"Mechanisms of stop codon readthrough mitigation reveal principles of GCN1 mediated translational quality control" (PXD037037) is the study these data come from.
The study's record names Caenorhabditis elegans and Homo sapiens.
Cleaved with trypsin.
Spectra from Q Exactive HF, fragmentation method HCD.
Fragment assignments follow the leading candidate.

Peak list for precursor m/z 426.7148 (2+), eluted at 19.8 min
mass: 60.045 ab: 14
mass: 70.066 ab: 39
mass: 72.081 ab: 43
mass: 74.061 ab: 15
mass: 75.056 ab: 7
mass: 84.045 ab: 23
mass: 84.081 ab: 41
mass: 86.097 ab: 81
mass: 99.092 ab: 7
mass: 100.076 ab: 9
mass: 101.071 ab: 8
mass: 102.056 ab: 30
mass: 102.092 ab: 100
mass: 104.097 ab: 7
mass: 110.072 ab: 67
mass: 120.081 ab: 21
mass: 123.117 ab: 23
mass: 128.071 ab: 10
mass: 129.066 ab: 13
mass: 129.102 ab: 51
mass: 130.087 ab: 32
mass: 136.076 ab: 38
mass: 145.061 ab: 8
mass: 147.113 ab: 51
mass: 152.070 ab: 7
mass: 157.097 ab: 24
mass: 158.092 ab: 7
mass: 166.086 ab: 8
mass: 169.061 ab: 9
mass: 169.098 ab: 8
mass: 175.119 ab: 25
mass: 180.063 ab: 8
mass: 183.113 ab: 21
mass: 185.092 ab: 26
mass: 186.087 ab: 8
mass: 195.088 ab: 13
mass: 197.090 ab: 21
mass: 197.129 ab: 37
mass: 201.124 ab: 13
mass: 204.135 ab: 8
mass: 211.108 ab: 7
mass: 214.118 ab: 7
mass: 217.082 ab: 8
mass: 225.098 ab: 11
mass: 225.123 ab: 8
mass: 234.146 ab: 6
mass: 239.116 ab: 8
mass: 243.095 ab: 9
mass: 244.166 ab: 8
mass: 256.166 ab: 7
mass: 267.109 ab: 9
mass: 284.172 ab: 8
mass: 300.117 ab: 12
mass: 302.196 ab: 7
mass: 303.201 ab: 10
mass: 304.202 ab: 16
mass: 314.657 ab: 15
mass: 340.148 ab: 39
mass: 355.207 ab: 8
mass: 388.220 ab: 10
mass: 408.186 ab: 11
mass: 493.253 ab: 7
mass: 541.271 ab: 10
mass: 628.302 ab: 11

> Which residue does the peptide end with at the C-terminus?
K = lysine.

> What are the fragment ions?
y1 +K	147.113
y2 +H	284.172
y3 +A	355.207
y5 +GE	541.271
y6 +S	628.302
y6²⁺	314.657
b2 +[Gln->pyro-Glu]-QL	225.123
y1-H2O	129.102
y1-NH3	130.087
a1	84.045
a2	197.129
imm(S)	60.045
imm(K-NH3)	84.081
imm(L/I)	86.097
imm(Q)	101.071
imm(E)	102.056
imm(H)	110.072

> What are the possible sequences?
{"[Gln->pyro-Glu]-QLSGEAHK": "99%"}

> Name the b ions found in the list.
b2.

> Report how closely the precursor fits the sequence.
Against the calculated m/z of 426.7141, the error is +1.5 ppm.

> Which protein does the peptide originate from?
Myosin-2 (myo-2, P12845, Caenorhabditis elegans), residues 1492 to 1499.

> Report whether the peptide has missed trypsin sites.
No.